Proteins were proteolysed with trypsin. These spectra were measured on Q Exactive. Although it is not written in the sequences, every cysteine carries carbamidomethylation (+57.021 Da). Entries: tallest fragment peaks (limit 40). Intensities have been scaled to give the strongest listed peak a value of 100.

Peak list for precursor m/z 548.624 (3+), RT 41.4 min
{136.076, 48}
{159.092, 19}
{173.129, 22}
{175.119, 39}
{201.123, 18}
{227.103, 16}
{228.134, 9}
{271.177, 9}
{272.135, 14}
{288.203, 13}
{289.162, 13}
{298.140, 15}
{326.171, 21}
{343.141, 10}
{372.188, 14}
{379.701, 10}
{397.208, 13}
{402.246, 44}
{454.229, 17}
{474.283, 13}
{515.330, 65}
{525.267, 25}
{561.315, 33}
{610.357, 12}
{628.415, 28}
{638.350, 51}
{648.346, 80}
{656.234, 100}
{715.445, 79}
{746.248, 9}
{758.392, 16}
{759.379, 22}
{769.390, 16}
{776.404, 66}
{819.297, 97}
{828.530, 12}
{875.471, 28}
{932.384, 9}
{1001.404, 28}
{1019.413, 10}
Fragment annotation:
159.092 → immonium W
175.119 → y1
227.103 → internal-PE
228.134 → internal-VQ
271.177 → y2-NH3
288.203 → y2
298.140 → b3
326.171 → internal-PEV
379.701 → y6-H2O^2
397.208 → b4
454.229 → internal-PEVQ
474.283 → y3
525.267 → b5
561.315 → y4
610.357 → a6
638.350 → b6
648.346 → y5
758.392 → y6-H2O
759.379 → y6-NH3
769.390 → b7
776.404 → y6
875.471 → y7
Interpretation: APEVQLMVQSSWLR, near certain
Modifications: none
Molecular formula: C73H118N20O21S
Monoisotopic mass: 1642.8501 Da
Matched intensity: 47%
Bonds covered: 11 of 13
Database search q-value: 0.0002
Residues whose order the peaks leave open: A1-E3